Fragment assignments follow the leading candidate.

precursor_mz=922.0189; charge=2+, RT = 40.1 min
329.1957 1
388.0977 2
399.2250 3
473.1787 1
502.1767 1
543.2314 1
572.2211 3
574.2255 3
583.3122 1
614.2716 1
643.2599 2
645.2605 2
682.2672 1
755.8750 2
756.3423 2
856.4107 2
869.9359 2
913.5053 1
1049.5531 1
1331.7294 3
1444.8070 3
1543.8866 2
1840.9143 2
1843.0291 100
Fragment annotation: b4 399.23, parent-NH3++ 913.51, y8 1049.55, y11 1331.73, y12 1444.81, y13 1543.89, parent 1843.03
Proposed peptide: GLEVLGPKPTFWPVFR (strong)
Calculated mass: 1842.0192 Da
Mass error: +2.2 ppm
Cleavages seen: 4 of 15
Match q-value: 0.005
Protein's organism: Mus musculus
Residues the ladder does not order: G1-E3, G6-K8, P9-R16

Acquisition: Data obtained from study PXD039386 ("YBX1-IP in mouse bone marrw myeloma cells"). The sample was sourced from Mus musculus. Cell lysis, YBX1 immunoprecipitation, SDS-PAGE, in-gel reduction (DTT), alkylation (iodoacetamide) and trypsin digestion, peptide extraction with acetonitrile/formic acid; LC-MS/MS on Q Exactive HF. Sample conditions: material: bone marrow myeloma cells; treatment: immunoprecipitation with anti-YBX1 antibody; extract: YBX1 immunoprecipitate, in-gel trypsin digest. The proteins were cleaved with trypsin. Mass spectrometer: Q Exactive HF. Fragmentation method: CID.